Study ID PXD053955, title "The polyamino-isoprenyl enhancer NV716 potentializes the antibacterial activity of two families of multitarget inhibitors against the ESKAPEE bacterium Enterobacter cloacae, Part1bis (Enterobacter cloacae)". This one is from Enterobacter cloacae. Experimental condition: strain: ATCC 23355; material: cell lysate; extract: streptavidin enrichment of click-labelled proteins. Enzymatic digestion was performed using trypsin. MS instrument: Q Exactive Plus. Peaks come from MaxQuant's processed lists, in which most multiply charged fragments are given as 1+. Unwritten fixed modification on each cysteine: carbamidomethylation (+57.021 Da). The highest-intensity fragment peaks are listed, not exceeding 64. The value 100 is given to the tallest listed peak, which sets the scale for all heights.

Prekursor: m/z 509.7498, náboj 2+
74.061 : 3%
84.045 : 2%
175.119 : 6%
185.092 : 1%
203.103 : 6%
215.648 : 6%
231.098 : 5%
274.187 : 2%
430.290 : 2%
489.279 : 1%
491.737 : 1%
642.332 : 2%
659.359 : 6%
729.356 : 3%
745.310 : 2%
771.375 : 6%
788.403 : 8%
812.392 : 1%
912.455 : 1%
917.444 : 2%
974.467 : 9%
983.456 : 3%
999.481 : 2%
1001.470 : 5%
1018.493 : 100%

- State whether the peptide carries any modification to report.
  None.

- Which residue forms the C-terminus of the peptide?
  The residue is arginine (R).

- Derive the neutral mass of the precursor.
  With 1.00728 as the proton mass, (m/z − 1.00728) × 2 = 1017.485 Da.

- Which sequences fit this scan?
  TEENDRVR (99%)

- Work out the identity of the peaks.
  175.119 -> y(1), 274.187 -> y(2), 430.290 -> y(3), 659.359 -> y(5), 788.403 -> y(6), 917.444 -> y(7), 231.098 -> b(2), 745.310 -> b(6), 642.332 -> y(5)-NH3, 771.375 -> y(6)-NH3, 74.061 -> a(1), 203.103 -> a(2), 1018.493 -> parent, 84.045 -> imm(E-H2O)

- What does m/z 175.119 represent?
  The m/z 175.119 peak is y(1), meaning the last residue (R), charge 1+.

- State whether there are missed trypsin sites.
  The chain stayed uncut after R6, which makes 1.